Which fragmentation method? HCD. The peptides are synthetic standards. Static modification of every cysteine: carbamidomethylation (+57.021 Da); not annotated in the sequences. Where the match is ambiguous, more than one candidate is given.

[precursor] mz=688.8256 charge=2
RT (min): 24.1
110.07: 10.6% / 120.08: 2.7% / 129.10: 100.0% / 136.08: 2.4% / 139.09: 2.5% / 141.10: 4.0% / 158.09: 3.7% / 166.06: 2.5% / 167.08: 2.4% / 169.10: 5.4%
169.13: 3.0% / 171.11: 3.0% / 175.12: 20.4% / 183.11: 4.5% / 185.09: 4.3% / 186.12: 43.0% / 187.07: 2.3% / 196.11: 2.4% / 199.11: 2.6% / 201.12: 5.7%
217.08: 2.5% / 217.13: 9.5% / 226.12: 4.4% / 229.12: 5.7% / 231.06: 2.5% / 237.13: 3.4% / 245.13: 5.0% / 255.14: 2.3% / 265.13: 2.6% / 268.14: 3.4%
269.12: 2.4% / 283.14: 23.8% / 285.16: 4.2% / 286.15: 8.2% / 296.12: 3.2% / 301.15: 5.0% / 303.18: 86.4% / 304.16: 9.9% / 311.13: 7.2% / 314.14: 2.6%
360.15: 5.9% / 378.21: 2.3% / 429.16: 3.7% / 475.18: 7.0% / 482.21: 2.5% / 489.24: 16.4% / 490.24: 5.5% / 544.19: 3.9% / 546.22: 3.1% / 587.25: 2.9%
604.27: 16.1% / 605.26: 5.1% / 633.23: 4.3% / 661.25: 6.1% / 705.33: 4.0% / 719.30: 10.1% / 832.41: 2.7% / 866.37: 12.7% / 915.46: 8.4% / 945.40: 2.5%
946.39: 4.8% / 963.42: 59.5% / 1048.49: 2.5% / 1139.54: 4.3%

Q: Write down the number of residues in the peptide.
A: Its length is 12 residues.

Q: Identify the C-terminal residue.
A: R (arginine).

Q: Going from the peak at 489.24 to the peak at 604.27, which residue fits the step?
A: Observed 115.03, residue mass 115.03, matched to aspartate (D).

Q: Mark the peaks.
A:
- y1 +R, 175.12
- y2 +Q, 303.18
- y4 +AD, 489.24
- y5 +D, 604.27
- y6 +D, 719.30
- y6 2+, 360.15
- y7 +F, 866.37
- y8 +P, 963.42
- y8 2+, 482.21
- b2 +LD, 229.12
- y1-NH3, 158.09
- y2-NH3, 286.15
- y5-NH3, 587.25
- y8-H2O, 945.40
- y8-NH3, 946.39
- a2, 201.12
- int GK, 186.12
- int DA, 187.07
- int PF-CO, 217.13
- int DD, 231.06
- int PF, 245.13
- int DGK, 301.15
- int PFDD, 475.18
- int PFDDA, 546.22
- int PFDDAD, 661.25
- imm. F, 120.08

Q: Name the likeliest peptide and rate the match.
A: LDGKPFDDADQR
Probability correct: 99%

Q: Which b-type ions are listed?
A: b2.

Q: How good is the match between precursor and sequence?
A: Computed m/z 688.8257, giving -0.1 ppm error.

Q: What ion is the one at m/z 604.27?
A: m/z 604.27 is due to y5, that is, the last 5 residues (DADQR), charge 1+.